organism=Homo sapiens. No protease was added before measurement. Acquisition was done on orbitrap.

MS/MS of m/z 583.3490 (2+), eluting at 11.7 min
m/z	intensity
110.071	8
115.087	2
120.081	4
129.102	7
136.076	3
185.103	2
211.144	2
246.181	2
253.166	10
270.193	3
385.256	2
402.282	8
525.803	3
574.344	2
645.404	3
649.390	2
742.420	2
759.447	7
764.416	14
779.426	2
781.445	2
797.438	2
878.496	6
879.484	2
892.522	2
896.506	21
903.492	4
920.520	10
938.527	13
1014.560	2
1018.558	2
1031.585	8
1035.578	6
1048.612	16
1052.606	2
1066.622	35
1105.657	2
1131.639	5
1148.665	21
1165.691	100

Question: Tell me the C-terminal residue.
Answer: Valine, i.e. V.

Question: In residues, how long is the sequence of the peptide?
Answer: Residues: 9.

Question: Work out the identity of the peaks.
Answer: y2 at 246.181, y3 at 402.282, y5 at 645.404, y6 at 759.447, y7 at 896.506, y8 at 1052.606, b2 at 270.193, b5 at 649.390, b6 at 764.416, b7 at 920.520, b8 at 1048.612, y3-NH3 at 385.256, y6-NH3 at 742.420, y7-H2O at 878.496, y7-NH3 at 879.484, y8-NH3 at 1035.578, b2-NH3 at 253.166, b7-NH3 at 903.492, b8-NH3 at 1031.585, a7 at 892.522, precursor-H2O++ at 574.344, precursor at 1165.691, imm H at 110.071

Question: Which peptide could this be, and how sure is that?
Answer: IRHNKDRKV (confidence 0.99)

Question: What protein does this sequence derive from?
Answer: Large ribosomal subunit protein eL18 (RPL18, Q07020), residues 5 to 13.

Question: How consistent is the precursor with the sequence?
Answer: Computed m/z 583.3493, giving -0.5 ppm error.